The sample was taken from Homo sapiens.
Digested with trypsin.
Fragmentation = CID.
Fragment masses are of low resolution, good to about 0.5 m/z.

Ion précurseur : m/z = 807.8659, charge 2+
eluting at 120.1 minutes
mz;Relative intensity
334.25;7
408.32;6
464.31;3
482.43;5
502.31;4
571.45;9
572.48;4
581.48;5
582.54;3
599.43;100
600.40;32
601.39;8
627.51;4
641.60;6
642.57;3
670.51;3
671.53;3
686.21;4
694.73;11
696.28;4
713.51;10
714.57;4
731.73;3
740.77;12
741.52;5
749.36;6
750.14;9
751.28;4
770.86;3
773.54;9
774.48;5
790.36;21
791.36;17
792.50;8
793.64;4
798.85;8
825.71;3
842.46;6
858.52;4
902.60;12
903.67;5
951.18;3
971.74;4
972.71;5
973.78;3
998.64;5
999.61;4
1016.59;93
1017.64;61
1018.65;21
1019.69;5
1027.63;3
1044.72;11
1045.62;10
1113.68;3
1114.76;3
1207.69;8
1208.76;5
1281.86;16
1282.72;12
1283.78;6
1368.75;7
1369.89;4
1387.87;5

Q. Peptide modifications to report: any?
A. No.

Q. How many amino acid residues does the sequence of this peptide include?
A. The peptide is 14 residues long.

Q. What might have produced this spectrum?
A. IFFYDSENPPASEV
Conf.: 0.99
Not ruled out: none close

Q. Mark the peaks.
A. 334.25 is y3+, 502.31 is y5+, 599.43 is y6+, 713.51 is y7+, 842.46 is y8+, 1044.72 is y10+, 1207.69 is y11+, 408.32 is b3+, 571.45 is b4+, 773.54 is b6+, 902.60 is b7+, 1016.59 is b8+, 1113.68 is b9+, 1281.86 is b11+, 1368.75 is b12+, 581.48 is y6-H2O+, 1027.63 is y10-NH3+, 998.64 is b8-H2O+, 572.48 is b4+ iso1, 600.40 is y6+ iso1, 714.57 is y7+ iso1, 774.48 is b6+ iso1, 903.67 is b7+ iso1, 1017.64 is b8+ iso1, 1208.76 is y11+ iso1, 1282.72 is b11+ iso1, 1369.89 is b12+ iso1

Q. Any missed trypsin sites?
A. None present.

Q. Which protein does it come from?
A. Serum paraoxonase/arylesterase 1 (PON1, P27169), residues 291 to 304.

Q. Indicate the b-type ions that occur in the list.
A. b3, b4, b6, b7, b8, b9, b11 and b12.

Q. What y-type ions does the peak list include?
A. y3, y5, y6, y7, y8, y10 and y11.